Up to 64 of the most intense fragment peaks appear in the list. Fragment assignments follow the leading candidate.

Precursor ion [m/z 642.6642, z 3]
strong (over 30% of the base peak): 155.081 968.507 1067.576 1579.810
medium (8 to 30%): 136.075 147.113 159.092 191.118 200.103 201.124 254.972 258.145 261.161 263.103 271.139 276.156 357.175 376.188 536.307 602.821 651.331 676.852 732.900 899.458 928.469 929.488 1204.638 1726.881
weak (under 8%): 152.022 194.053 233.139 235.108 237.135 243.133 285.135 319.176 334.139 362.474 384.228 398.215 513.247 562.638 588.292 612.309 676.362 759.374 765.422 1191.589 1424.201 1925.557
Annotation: 147.113 = y1 +K, 276.156 = y2 +E, 536.307 = y4 +FL, 651.331 = y5 +D, 968.507 = y8 +GFL, 1067.576 = y9 +V, 1204.638 = y10 +H, 602.821 = y10^2+, 676.362 = y11^2+ +F, 732.900 = y12^2+ +L, 1579.810 = y13 +D, 1726.881 = y14 +F, 899.458 = y15^2+ +A, 200.103 = b3 +AGA, 258.145 = y2-H2O, 235.108 = int. FD-CO, 237.135 = int. HV, 243.133 = int. LE, 261.161 = int. LF, 263.103 = int. FD, 285.135 = int. FH, 334.139 = int. AFD, 376.188 = int. FDL, 398.215 = int. LFH, 513.247 = int. DLFH
Plausible peptides:
  AGAFDLFHVGFLDFLEK: very strong
Modified residues: none
Molecular formula: C94H132N20O24
Precursor error: -0.8 ppm
Share of listed intensity explained: 65%
Bonds covered: 12 of 16
Protein match: ethanolamine-phosphate cytidylyltransferase (NEMVEDRAFT_v1g175500, A7SY83)
Protein positions: 210-226
Species: Nematostella vectensis
Residues the ladder does not order: A1-G2, G10-L12, F14-L15

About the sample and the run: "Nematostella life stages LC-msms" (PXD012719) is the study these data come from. Sample species: Nematostella vectensis. Enzyme used for proteolysis: trypsin. Acquisition instrument: Q Exactive. Fragment peaks have been charge-reduced to 1+ wherever their charge could be determined.